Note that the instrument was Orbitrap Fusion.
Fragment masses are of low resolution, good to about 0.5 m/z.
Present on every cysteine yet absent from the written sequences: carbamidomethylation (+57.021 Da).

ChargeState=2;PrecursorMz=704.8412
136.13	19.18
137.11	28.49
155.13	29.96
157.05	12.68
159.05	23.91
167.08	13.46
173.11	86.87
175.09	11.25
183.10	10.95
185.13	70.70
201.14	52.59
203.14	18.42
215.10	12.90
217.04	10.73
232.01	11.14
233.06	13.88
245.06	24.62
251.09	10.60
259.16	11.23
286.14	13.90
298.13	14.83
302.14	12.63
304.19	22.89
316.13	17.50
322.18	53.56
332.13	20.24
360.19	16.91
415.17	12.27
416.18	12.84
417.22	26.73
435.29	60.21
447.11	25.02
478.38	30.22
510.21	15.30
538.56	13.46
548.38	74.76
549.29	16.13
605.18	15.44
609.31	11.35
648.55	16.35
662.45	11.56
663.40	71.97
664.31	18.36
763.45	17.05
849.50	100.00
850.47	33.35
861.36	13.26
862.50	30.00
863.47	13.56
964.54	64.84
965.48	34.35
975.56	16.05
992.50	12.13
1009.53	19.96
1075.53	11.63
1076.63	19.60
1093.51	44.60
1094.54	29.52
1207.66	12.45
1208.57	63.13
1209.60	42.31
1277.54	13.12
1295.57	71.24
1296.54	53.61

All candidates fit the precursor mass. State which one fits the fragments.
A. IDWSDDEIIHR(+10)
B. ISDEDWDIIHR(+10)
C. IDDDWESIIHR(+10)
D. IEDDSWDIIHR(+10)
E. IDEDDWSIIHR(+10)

The answer is B.

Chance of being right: 99%
Peak identities: 159.05 is imm W, 167.08 is y1-18, 173.11 is a2, 183.10 is b2-18, 185.13 is y1, 201.14 is b2, 298.13 is b3-18, 304.19 is y2-18, 316.13 is b3, 322.18 is y2, 332.13 is y5^2, 417.22 is a4, 435.29 is y3, 548.38 is y4, 549.29 is y4+i, 648.55 is y10^2, 663.40 is y5, 664.31 is y5+i, 849.50 is y6, 850.47 is y6+i, 861.36 is b7, 964.54 is y7, 965.48 is y7+i, 1075.53 is y8-18, 1093.51 is y8, 1094.54 is y8+i, 1208.57 is y9, 1209.60 is y9+i, 1295.57 is y10, 1296.54 is y10+i